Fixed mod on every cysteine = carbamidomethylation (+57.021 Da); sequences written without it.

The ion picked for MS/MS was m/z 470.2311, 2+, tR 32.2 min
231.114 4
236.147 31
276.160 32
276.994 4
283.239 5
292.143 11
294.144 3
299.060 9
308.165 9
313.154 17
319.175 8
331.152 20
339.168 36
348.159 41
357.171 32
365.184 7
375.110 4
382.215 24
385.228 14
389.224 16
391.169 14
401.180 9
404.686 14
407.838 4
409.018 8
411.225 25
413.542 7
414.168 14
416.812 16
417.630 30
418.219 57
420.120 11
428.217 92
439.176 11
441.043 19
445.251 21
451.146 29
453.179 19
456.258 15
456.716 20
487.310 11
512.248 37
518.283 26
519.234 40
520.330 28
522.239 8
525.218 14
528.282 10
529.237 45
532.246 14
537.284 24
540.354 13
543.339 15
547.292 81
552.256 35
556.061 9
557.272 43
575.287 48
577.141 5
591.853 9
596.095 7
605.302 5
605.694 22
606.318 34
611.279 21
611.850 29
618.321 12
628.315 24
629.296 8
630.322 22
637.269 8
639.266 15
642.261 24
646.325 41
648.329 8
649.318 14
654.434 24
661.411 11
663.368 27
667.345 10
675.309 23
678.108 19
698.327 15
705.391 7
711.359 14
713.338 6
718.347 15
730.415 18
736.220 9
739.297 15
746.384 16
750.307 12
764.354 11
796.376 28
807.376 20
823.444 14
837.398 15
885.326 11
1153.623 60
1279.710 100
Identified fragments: y2 at 294.144, b3-H2O at 339.168, y3-NH3 at 348.159, b3 at 357.171, y3 at 365.184, b4 at 428.217, y4 at 512.248, a5 at 547.292, b5-H2O at 557.272, b5 at 575.287, b6-H2O at 628.315, b6-NH3 at 629.296, b6 at 646.325, y6 at 711.359
Peptide matches: {"EVQAFAQF": "high"}
Modified residues: none
Formula: C44H62N10O13
Precursor error: -2.3 ppm
From protein: ATP synthase subunit alpha (atp1, A0A222AK68)
Residues: 397-404
Peptide ends: one end was not made by the enzyme

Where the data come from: Sample origin: Phytophthora nicotianae. The study asks which membrane proteins of Phytophthora parasitica zoospores could mediate environmental sensing, and whether they are polarized between flagella and cell body. Flagella and cell bodies were separated by vortexing, enriched for membrane proteins, gel-fractionated into bands and analysed by label-free LC-MS/MS in four biological replicates per fraction. Experimental condition: material: zoospore flagella membrane fraction; time: zoospore stage; medium: V8 liquid medium, then 2% water agar for 7 days, zoospores released in water; extract: membrane-enriched (Mem-PER), SDS-PAGE gel band in-gel tryptic digest. Proteins were subjected to digestion with trypsin. Instrument used: timsTOF Pro.